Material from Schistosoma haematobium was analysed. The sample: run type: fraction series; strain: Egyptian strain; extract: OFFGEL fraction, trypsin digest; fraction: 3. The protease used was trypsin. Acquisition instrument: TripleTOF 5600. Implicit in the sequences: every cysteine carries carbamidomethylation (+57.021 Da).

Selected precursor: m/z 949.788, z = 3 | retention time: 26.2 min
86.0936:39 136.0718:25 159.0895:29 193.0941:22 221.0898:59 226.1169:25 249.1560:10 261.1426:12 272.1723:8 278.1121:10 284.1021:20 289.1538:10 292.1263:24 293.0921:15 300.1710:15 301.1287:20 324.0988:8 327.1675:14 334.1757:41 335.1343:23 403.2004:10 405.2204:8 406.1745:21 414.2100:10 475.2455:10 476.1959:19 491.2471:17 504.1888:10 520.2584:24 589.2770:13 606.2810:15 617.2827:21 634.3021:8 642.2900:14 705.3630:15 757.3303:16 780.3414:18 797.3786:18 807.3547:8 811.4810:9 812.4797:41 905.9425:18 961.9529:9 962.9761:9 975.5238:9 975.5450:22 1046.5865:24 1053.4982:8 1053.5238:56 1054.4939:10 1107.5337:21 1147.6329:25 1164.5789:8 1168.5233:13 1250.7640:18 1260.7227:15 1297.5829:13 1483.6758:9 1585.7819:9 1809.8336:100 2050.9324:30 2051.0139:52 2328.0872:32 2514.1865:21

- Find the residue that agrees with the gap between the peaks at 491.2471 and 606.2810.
  A gap of 115.0339 fits aspartate (D), residue mass 115.0269.

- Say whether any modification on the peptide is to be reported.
  None.

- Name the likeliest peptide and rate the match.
  GYIWNYGALPQTWEDPNHVDENTK (99%)

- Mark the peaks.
  1809.8336 y15, 221.0898 b2, 334.1757 b3, 86.0936 L/I immonium, 2328.0872 y20, 2050.9324 y18, 159.0895 W immonium, 520.2584 b4, 335.1343 int(NYG), 193.0941 a2, 617.2827 b5-17, 2514.1865 y21, 1107.5337 y19(2+), 406.1745 int(NYGA), 797.3786 b6, 780.3414 b6-17, 491.2471 y4, 606.2810 y5, 327.1675 int(PQT), 642.2900 int(PQTWE), 1297.5829 y11, 1168.5233 y10, 1054.4939 y9 iso1, 961.9529 y16(2+), 1483.6758 y12, 1053.4982 y9, 634.3021 b5